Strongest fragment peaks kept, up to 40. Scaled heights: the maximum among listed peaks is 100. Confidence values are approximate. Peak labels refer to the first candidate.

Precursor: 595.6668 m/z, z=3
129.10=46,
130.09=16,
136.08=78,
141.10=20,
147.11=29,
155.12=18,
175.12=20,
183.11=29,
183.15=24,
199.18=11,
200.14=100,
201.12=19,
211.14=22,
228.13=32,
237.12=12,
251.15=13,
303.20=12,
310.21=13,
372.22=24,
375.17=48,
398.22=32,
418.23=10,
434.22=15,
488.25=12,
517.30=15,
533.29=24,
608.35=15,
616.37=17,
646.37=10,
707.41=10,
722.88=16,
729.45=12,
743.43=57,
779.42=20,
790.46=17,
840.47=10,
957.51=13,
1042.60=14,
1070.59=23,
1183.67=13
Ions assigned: y1-H2O 129.10 | y1-NH3 130.09 | Y immonium 136.08 | y1 147.11 | b2 251.15 | int PLV 310.21 | y7++ 372.22 | b3 398.22 | y4 434.22 | y5 533.29 | b5 608.35 | y6 646.37 | b6 707.41 | y7 743.43 | b7-H2O 790.46
Candidate sequences:
1. IHFPLVTYAPIVSAEK	near certain, 99%
Modified residues: none; Formula: C86H133N19O22; Matched intensity: 42%; Cleavages seen: 9 of 15; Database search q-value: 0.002; Observed mass: 1783.979 Da; Stretches of unproven order: I1-H2, P4-L5, T7-A9, S13-E15

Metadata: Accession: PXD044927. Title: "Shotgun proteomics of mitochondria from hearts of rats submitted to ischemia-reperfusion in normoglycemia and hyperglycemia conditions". Sample origin: Rattus norvegicus. Sample details: material: cardiac mitochondria; treatment: ex vivo ischemia-reperfusion; medium: hyperglycemic Krebs-Henseleit buffer. The enzyme used for digestion was trypsin. Spectra from Q Exactive HF.